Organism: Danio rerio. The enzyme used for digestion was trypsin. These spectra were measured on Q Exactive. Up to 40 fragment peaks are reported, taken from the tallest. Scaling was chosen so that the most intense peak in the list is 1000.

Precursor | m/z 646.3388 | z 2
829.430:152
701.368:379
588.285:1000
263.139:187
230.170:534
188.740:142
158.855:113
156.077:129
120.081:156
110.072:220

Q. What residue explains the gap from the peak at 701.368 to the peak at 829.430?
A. Taking the difference yields 128.062, in agreement with glutamine (Q), residue mass 128.059.

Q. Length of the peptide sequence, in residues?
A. 9 residues.

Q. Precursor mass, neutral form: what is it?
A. The value is 1290.663 Da, the product of (m/z − 1.00728) and 2.

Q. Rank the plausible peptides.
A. (+229.16)-NEDIQLSPF
Confidence: almost certain

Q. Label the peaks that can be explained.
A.
- immonium F, 120.08
- cleaved tag, 230.17
- y2, 263.14
- b3, 588.29
- b4, 701.37
- b5, 829.43